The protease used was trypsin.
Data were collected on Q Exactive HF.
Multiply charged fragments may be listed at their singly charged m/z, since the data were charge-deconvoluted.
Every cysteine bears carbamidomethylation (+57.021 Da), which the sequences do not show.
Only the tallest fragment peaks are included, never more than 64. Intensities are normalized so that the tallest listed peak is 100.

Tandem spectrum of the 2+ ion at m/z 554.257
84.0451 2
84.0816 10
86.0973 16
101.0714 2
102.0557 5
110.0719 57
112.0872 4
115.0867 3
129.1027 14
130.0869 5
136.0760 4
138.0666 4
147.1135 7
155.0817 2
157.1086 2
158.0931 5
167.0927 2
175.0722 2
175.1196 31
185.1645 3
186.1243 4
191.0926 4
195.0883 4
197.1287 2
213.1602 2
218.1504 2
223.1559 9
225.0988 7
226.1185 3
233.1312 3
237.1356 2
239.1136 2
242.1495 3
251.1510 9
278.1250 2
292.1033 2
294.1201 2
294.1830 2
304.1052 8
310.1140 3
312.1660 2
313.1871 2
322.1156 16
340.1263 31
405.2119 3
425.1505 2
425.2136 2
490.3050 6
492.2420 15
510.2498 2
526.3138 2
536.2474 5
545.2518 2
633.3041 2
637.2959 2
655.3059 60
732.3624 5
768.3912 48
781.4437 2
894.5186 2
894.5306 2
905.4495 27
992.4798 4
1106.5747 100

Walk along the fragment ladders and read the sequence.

Charge 2+ and m/z 554.257 put the neutral mass of the precursor at 1106.499 Da.

Starting from water plus a proton (19.018), the y series reads from the C-terminus:
y1 175.1196: +156.1018 = R
y3 405.2119: +230.0923 = perhaps E + T, or M + V (order unknown)
y4 492.2420: +87.0301 = S
y5 655.3059: +163.0639 = Y
y6 768.3912: +113.0853 = L/I
y7 905.4495: +137.0583 = H
y8 992.4798: +87.0303 = S
From the last y ion to the whole peptide (MH+): 115.03 = D

From these steps alone: DSHLYS<230.0923>R. L stands for leucine or isoleucine, which have the same mass.

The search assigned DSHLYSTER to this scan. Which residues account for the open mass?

230.0923: TE, 230.090 by calculation
Whole peptide: calculated 1106.499 Da, measured 1106.499.

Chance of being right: 99%
Assignments: 84.0451 (immonium E-H2O) | 86.0973 (immonium L/I) | 102.0557 (immonium E) | 110.0719 (immonium H) | 112.0872 (immonium R-NH3) | 136.0760 (immonium Y) | 157.1086 (y1-H2O) | 158.0931 (y1-NH3) | 175.0722 (a2) | 175.1196 (y1) | 223.1559 (internal-HL-CO) | 225.0988 (internal-SH) | 251.1510 (internal-HL) | 322.1156 (b3-H2O) | 340.1263 (b3) | 405.2119 (y3) | 492.2420 (y4) | 545.2518 (precursor-H2O++) | 637.2959 (y5-H2O) | 655.3059 (y5) | 768.3912 (y6) | 905.4495 (y7) | 992.4798 (y8)